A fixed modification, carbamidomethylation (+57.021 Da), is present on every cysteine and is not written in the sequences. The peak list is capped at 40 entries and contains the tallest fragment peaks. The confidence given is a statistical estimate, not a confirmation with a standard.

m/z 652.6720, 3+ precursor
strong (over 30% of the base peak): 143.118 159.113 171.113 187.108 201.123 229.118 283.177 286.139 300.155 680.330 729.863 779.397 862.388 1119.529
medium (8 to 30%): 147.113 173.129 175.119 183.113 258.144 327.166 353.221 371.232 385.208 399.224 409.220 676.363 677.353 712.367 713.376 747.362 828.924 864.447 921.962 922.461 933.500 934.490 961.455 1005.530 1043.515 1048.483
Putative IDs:
#1 IDAVVVSTQHSDEVSNKK (confidence 0.90)
Elemental formula: C82H138N24O31
Theoretical neutral mass: 1954.9960 Da
Matched intensity: 43%
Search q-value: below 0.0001
Protein match: S-adenosylmethionine synthase (metK, Q1CY83)
Measured neutral mass: 1954.994 Da
Stretches of unproven order: S7-Q9, H10-K17
Ions assigned:
147.113 → y1
1043.515 → y9
680.330 → y12^2+
729.863 → y13^2+
779.397 → y14^2+
828.924 → y15^2+
864.447 → y16^2+
921.962 → y17^2+
229.118 → b2
300.155 → b3
399.224 → b4
201.123 → a2
371.232 → a4
286.139 → internal DAV
385.208 → internal DAVV
922.461 → y17^2+ M+1

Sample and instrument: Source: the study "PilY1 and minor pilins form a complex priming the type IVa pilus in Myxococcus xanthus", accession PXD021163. The sample under study is from Myxococcus xanthus DK 1622. Conditions of this sample: strain: DK1622 derivative. The protease here was trypsin. The experiment used Q Exactive as its mass spectrometer.